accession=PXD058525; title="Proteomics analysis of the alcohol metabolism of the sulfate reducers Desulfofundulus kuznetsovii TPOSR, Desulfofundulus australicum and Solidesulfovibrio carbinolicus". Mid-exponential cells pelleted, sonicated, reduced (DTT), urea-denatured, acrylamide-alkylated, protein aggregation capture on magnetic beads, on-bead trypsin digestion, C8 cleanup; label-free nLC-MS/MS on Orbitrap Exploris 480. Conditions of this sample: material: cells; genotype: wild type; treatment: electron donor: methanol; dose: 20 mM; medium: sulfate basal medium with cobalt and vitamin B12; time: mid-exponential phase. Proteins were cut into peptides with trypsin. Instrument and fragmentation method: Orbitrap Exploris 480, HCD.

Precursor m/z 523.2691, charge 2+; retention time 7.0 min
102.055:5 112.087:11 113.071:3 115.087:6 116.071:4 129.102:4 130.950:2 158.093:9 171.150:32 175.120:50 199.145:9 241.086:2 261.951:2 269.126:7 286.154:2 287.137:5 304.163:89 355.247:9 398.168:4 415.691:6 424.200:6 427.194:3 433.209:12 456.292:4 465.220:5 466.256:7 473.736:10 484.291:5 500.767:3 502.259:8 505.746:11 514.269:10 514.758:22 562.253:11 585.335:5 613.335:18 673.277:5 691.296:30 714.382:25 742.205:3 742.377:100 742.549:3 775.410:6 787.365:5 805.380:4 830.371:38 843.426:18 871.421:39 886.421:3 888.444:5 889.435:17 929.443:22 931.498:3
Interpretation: VVREEEER
Conf.: 0.99
Modified residues: none; Calculated monoisotopic mass: 1044.5200 Da; Error: +3.5 ppm; Intensity explained: 84%; Cleavages seen: 7 of 7; From protein: Alanine--tRNA ligase (alaS, A0A4P6HHZ8); Residues: 354-361
Annotated peaks: 742.377 b6, 304.163 y2, 175.120 y1, 871.421 b7, 830.371 y6-NH3, 171.150 a2, 691.296 y5, 714.382 a6, 514.758 prec-NH3(2+), 929.443 y7-NH3, 843.426 a7, 613.335 b5, 433.209 y3, 112.087 Imm-R-NH3, 562.253 y4, 514.269 prec-H2O(2+), 473.736 y7(2+), 199.145 b2, 355.247 b3, 158.093 y1-NH3, 424.200 y6(2+), 415.691 y6-NH3(2+), 484.291 b4, 465.220 y7-NH3(2+), 673.277 y5-H2O, 287.137 y2-NH3, 585.335 a5, 102.055 Imm-E, 286.154 y2-H2O